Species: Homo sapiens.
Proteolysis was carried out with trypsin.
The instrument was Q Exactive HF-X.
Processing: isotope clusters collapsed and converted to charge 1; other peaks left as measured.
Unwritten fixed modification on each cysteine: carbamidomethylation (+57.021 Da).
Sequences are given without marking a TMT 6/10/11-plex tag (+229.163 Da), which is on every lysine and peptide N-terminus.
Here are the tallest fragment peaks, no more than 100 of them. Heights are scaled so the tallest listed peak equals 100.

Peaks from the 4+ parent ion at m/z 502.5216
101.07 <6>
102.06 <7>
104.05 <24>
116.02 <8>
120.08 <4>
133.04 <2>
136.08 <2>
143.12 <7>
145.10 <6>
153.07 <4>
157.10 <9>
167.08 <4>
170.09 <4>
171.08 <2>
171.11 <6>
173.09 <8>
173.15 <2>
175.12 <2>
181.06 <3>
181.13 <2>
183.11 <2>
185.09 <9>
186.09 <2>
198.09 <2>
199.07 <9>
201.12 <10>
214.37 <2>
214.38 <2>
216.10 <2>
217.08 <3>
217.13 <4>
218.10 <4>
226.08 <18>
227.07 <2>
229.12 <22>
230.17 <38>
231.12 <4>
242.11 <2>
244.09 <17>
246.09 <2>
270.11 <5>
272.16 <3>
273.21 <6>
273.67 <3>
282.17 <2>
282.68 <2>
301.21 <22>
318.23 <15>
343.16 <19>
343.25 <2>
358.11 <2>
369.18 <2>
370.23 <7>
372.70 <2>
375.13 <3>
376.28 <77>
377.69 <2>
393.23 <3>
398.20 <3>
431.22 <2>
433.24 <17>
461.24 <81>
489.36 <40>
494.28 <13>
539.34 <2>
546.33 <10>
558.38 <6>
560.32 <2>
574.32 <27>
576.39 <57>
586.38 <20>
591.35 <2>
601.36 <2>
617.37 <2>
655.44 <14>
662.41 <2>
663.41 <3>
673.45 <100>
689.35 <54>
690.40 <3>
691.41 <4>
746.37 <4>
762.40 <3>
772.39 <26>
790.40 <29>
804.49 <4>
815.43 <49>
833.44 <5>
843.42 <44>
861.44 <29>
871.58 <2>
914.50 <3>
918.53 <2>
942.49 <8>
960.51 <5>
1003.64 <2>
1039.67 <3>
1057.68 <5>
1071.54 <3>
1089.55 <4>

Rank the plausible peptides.
ACLDTAVENMPSLK
ID confidence: 99%
Also possible: none

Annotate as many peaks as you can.
y(4) at 673.45; b(2) at 461.24; y(1) at 376.28; y(3) at 576.39; b(4) at 689.35; b(6)-H2O at 843.42; y(2) at 489.36; tag ion at 230.17; b(5) at 790.40; b(6) at 861.44; b(3) at 574.32; b(5)-H2O at 772.39; Imm-M at 104.05; b(1) at 301.21; internal-LD at 229.12; internal-VEN at 343.16; internal-EN-H2O at 226.08; internal-EN at 244.09; a(2) at 433.24; y(4)-H2O at 655.44; a(3) at 546.33; internal-SL at 201.12; internal-PS at 185.09; internal-DT-H2O at 199.07; internal-PS-CO at 157.10; b(7)-H2O at 942.49; internal-TA at 173.09; Imm-E at 102.06; internal-AV-CO at 143.12; internal-AV at 171.11; y(3)-H2O at 558.38; a(1) at 273.21; internal-TA-CO at 145.10; b(7) at 960.51; a(6) at 833.44; internal-PS-H2O at 167.08; y(5) at 804.49; internal-NM-CO at 218.10; b(8) at 1089.55; internal-ENM at 375.13; a(5) at 762.40; internal-DT at 217.08; internal-TAV at 272.16; b(8)-H2O at 1071.54; internal-EN-CO at 216.10; internal-NM at 246.09; internal-SL-H2O at 183.11; Imm-C(cam) at 133.04; y(6) at 918.53